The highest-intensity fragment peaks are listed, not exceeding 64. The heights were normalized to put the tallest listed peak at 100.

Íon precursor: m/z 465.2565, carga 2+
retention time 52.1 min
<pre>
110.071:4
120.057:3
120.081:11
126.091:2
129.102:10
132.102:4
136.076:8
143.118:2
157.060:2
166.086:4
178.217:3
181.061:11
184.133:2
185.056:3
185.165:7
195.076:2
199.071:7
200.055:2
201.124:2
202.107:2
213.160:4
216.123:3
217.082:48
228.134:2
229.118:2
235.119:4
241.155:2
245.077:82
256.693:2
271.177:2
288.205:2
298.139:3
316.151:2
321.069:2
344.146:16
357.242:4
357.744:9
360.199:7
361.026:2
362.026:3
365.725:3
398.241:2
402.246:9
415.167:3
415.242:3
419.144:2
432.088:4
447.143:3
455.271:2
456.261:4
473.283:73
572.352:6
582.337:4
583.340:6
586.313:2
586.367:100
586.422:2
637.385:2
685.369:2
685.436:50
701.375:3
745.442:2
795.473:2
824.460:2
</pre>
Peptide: DEVLANRL
Confidence: firm
Mods: none; Formula: C39H68N12O14; Mass error: +0.7 ppm; Matched intensity: 71%; Cleavages seen: 6 of 7
Peak identities:
- 132.102: y1
- 185.165: internal VL-CO
- 201.124: internal EV-CO
- 213.160: internal VL
- 217.082: a2
- 229.118: internal EV
- 245.077: b2
- 271.177: y2-NH3
- 288.205: y2
- 316.151: a3
- 344.146: b3
- 398.241: internal VLAN
- 402.246: y3
- 455.271: y4-H2O
- 456.261: y4-NH3
- 473.283: y4
- 586.367: y5
- 685.436: y6

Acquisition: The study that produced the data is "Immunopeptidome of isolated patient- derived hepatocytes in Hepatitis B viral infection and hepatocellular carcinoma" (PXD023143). Sample origin: Homo sapiens. Sample details: extract: HLA-I bound peptides (immunoprecipitation). No digest: the peptides were measured without adding a protease. Setup: Orbitrap Fusion Lumos, HCD.